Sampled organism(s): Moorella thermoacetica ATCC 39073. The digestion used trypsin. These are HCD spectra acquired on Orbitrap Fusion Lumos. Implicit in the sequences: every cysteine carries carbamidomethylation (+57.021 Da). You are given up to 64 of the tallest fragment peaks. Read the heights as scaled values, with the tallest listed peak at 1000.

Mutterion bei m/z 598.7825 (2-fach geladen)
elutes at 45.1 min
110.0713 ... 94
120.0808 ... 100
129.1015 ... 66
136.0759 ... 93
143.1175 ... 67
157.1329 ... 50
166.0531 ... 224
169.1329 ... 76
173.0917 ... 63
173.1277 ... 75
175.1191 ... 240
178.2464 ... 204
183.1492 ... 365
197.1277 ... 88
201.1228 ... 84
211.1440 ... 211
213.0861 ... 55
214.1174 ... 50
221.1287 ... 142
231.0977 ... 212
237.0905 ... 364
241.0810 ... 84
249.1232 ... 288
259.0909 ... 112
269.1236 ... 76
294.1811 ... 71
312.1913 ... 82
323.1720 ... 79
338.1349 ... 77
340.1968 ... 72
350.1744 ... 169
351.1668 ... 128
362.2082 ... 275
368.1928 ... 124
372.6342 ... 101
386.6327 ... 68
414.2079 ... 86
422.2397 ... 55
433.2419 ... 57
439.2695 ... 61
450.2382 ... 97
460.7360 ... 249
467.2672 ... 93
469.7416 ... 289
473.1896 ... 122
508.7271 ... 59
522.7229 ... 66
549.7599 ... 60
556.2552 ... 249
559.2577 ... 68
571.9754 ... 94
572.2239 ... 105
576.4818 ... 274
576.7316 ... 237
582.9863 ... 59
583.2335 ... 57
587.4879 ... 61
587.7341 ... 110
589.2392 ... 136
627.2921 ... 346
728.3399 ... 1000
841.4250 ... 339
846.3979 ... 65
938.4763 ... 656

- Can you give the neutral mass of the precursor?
  From (m/z − 1.00728) × 2 we get 1195.550 Da.

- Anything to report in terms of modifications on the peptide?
  No, none to report.

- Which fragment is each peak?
  y1 +R 175.1191; y4 +SMY 556.2552; y5 +A 627.2921; y7 +LT 841.4250; y8 +P 938.4763; y8^2 469.7416; b2 +EE 259.0909; b7 728.3399; y8-H2O^2 460.7360; b2-H2O 241.0810; b3-H2O 338.1349; a2 231.0977; int PLT-H2O 294.1811; int PLT 312.1913; immonium Y 136.0759

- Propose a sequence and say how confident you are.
  #1 EEPLTASMYR [confident]

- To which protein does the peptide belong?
  Radical SAM (Moth_0197, Q2RM07), residues 139 to 148; number of other genes with the same peptide: 1.

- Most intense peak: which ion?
  That peak, m/z 728.3399, is b7: the first 7 residues (EEPLTAS), charge 1+.